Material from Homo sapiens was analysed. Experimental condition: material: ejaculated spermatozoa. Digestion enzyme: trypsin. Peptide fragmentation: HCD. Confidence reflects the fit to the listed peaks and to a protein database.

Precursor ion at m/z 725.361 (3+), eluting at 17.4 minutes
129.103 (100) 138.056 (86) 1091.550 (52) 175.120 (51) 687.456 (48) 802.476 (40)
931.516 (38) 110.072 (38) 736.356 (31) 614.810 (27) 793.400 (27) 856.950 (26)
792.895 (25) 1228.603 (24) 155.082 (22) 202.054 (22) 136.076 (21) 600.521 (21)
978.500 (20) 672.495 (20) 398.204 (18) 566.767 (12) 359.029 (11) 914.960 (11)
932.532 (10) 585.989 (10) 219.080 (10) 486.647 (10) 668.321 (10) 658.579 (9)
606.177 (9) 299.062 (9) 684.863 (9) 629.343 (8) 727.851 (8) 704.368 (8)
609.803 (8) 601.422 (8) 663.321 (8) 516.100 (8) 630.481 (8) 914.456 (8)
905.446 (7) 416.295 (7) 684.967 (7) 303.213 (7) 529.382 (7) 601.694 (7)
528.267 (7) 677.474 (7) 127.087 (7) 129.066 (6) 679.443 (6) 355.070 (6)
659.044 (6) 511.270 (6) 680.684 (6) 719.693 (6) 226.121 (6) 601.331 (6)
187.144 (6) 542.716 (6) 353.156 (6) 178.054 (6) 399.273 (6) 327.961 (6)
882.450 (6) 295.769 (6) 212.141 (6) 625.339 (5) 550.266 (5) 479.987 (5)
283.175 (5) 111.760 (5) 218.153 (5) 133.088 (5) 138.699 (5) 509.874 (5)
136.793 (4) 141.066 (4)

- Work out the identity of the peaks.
  y9 (1091.55); y1 (175.12); y6 (687.46); y7 (802.48); y8 (931.52); H immonium (110.07); y13^2 (736.36); y10^2 (614.81); y14^2 13C (793.40); y15^2 (856.95); y14^2 (792.90); y10 (1228.60); b2-CH4SO (155.08); y17^2 (978.50); b4-CH4SO (398.20); y16^2 13C (914.96); b2 (219.08); y13-NH3^2 (727.85); y11-H2O^2 (663.32); y16^2 (914.46); y16-H2O^2 (905.45); y3 (416.30); y2 (303.21); y4 (529.38); GA internal (129.07); precursor-NH3^3 (719.69); y3-NH3 (399.27); b3-CH4SO (283.18)

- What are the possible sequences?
  - AM[Oxidation]KDKLGADHC[Carbamidomethyl]EDSAILKR, probability 99%

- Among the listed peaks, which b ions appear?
  b2.

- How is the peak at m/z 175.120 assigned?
  At m/z 175.120 the ion is y1, which denotes the last residue (R), charge 1+.